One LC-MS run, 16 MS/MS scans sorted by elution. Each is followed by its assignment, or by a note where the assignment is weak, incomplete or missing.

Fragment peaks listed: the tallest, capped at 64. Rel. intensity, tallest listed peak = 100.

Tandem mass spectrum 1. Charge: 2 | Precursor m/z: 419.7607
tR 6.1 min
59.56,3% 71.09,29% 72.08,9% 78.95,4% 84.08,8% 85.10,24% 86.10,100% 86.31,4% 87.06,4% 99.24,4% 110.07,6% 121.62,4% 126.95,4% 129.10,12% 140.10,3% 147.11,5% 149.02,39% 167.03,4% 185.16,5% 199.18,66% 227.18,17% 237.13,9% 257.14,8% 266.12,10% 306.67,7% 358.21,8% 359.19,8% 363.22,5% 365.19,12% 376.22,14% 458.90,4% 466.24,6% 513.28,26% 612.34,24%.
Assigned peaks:
y1	147.11
y3	376.22
y4	513.28
y4++	257.14
y5	612.34
y5++	306.67
y6++	363.22
b2	227.18
y1-H2O	129.10
y3-H2O	358.21
y3-NH3	359.19
a2	199.18
int(VH)	237.13
int(HQ)	266.12
int(VHQ)	365.19
int(VHQT)	466.24
imm(V)	72.08
imm(K-NH3)	84.08
imm(L/I)	86.10
imm(H)	110.07
ID: LIVHQTK
How sure: 85%

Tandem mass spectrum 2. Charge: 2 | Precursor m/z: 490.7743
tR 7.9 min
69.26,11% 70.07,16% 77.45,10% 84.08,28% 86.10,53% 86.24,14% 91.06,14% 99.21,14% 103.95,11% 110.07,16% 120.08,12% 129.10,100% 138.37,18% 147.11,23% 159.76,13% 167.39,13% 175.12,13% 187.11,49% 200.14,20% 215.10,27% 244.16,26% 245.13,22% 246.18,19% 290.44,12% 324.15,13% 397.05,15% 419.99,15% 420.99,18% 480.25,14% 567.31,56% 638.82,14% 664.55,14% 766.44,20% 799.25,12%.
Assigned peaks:
y1	147.11
y2	244.16
y5	567.31
y7	766.44
b2	215.10
y1-H2O	129.10
a2	187.11
int(PPE)	324.15
imm(P)	70.07
imm(K-NH3)	84.08
ID: DVAKPPEPK
How sure: 70%

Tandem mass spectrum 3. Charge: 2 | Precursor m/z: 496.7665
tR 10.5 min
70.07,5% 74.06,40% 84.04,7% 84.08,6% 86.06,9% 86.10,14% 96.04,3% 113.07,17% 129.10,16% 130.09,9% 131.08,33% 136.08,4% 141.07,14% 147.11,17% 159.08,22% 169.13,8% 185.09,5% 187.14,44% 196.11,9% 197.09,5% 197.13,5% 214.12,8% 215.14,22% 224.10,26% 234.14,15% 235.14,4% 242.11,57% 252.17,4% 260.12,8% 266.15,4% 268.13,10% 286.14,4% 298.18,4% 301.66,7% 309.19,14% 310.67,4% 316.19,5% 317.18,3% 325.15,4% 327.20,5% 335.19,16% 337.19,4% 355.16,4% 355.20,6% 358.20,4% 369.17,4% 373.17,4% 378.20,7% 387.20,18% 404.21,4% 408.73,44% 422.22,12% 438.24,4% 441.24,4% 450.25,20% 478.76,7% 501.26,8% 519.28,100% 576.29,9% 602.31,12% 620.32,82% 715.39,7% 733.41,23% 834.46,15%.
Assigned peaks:
y1	147.11
y2	234.14
y4	378.20
y7	733.41
y8	834.46
b2	159.08
b3	260.12
y1-H2O	129.10
y1-NH3	130.09
y7-H2O++	358.20
y8-H2O++	408.73
b2-H2O	141.07
b3-H2O	242.11
a2	131.08
imm(T)	74.06
imm(E-H2O)	84.04
imm(K-NH3)	84.08
imm(L/I)	86.10
ID: SATELISGSK
How sure: 45%

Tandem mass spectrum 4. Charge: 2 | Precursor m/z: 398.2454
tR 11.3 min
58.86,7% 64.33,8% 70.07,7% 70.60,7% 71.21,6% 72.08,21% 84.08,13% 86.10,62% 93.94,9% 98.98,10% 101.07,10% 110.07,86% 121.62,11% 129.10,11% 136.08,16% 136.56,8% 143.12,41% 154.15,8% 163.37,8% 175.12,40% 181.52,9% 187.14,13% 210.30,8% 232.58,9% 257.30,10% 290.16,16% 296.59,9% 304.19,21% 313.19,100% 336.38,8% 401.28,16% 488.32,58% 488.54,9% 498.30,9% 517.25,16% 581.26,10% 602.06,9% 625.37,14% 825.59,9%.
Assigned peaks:
y1	175.12
y3	401.28
y4	488.32
y5	625.37
y5++	313.19
y5-H2O++	304.19
b3-H2O	290.16
a2	143.12
imm(V)	72.08
imm(L/I)	86.10
imm(H)	110.07
ID: AVHSILR
How sure: 65%

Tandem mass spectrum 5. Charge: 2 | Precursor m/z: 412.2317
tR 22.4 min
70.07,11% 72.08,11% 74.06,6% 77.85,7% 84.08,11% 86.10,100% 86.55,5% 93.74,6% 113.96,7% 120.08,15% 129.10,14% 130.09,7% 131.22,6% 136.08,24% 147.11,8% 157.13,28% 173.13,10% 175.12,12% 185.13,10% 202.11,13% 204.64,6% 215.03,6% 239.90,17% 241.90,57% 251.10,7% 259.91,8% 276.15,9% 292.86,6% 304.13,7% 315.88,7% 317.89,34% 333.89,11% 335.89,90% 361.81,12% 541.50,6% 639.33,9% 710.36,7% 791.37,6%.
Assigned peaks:
y1	147.11
y2	276.15
y5	639.33
b2	185.13
y1-H2O	129.10
y1-NH3	130.09
a2	157.13
imm(K-NH3)	84.08
imm(L/I)	86.10
imm(Y)	136.08
ID: LASYLEK
How sure: 45%
Other contenders: LAESIYK (confidence 10%)

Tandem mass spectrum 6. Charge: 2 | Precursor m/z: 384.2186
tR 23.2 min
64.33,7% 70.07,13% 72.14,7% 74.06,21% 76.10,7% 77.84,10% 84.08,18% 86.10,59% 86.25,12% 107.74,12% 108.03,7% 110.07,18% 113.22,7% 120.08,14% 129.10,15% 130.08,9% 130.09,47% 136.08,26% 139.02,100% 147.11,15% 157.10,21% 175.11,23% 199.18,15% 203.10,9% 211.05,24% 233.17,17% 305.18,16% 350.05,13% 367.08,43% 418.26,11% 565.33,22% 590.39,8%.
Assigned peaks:
y1	147.11
y3	305.18
y4	418.26
y5	565.33
b2	203.10
y1-H2O	129.10
y1-NH3	130.09
a1	74.06
a2	175.11
imm(K-NH3)	84.08
imm(L/I)	86.10
imm(F)	120.08
ID: TTFLGTK
How sure: 65%

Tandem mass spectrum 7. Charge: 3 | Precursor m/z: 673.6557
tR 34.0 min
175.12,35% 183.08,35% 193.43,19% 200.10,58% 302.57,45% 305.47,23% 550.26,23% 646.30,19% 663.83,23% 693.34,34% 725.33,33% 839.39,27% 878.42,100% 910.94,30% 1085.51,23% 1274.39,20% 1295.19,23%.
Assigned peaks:
y1	175.12
y4	550.26
y12++	725.33
y14++	839.39
b2	200.10
y12-CH4SO++	693.34
b2-NH3	183.08
ID: AQAALDTANRNDLDIM(ox)DR
How sure: 90%

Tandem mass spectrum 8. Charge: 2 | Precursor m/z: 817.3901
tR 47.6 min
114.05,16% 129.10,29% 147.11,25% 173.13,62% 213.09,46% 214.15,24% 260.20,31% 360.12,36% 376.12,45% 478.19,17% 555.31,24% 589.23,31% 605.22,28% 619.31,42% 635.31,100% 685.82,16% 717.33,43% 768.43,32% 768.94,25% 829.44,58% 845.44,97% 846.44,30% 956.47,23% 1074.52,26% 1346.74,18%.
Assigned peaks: no ion series assigned
ID: no reliable match

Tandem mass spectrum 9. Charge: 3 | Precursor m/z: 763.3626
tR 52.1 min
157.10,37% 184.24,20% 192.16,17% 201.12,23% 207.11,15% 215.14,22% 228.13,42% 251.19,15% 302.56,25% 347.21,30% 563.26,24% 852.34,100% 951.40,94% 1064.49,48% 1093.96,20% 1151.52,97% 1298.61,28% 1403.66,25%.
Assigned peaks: no ion series assigned
ID: unidentified

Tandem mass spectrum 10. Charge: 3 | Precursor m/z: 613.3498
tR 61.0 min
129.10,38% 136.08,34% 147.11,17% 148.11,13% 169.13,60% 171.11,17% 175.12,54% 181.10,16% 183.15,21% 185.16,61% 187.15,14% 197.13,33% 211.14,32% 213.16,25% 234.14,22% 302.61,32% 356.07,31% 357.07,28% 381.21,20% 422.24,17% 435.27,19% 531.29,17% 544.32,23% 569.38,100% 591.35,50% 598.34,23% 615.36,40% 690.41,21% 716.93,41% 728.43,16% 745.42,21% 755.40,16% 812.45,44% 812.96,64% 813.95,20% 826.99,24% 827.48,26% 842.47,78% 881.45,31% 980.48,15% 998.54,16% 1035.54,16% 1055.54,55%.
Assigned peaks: no ion series assigned
ID: no peptide assigned

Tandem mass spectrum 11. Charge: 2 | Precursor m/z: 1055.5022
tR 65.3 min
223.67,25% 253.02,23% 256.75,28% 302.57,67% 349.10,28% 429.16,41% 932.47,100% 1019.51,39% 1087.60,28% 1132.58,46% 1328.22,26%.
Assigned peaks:
y10	932.47
y11	1019.51
y12	1132.58
int(DPDT)	429.16
ID: TFDPDTDSVLSPGALTSGSSR
How sure: 60%

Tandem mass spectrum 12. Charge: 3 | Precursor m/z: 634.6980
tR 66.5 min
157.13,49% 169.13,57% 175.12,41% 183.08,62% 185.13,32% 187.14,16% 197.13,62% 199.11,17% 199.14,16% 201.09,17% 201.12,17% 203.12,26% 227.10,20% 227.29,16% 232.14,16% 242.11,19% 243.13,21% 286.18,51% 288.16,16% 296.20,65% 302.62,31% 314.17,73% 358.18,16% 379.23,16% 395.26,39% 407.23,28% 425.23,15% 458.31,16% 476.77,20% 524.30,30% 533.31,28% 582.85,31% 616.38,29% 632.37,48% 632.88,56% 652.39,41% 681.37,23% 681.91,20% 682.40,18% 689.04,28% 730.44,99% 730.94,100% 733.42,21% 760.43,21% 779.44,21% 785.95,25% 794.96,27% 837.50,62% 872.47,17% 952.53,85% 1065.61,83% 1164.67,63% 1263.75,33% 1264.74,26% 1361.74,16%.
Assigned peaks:
y1	175.12
y2	232.14
y11++	616.38
y14++	794.96
b2	185.13
b3	314.17
y14-H2O++	785.95
a2	157.13
a3	286.18
ID: IAEIDELIKATVARFGR
How sure: 65%

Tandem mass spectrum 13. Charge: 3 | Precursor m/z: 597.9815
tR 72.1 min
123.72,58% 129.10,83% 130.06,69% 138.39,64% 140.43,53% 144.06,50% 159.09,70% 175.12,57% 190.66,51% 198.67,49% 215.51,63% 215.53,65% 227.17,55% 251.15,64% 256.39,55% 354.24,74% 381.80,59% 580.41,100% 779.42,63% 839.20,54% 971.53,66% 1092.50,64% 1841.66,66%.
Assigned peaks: no ion series assigned
ID: unknown

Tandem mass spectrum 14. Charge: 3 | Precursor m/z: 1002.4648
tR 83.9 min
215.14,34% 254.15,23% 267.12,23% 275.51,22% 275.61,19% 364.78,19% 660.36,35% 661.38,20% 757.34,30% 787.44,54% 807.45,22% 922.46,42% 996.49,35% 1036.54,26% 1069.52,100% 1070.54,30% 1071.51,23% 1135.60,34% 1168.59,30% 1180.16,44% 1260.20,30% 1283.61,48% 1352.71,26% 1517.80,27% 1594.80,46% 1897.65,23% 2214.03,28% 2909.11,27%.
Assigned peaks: no ion series assigned
ID: unknown

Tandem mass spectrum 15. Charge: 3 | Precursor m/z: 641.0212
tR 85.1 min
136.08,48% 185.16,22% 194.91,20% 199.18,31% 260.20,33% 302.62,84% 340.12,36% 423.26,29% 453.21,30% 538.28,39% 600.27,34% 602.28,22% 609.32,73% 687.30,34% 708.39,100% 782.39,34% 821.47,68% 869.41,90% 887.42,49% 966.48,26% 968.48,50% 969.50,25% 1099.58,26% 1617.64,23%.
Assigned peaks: no ion series assigned
ID: no reliable match

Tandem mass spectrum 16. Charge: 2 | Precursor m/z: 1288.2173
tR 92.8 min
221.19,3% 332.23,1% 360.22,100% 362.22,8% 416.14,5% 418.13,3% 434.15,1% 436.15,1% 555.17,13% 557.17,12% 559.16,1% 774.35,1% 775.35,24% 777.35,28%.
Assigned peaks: no ion series assigned
ID: no reliable match

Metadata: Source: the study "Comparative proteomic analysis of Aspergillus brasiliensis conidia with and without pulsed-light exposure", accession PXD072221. Organism: Aspergillus brasiliensis CBS 101740. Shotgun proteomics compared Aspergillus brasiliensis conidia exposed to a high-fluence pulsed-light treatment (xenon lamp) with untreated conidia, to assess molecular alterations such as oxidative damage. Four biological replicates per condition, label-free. The proteins had been digested by trypsin. Source instrument: Q Exactive HF.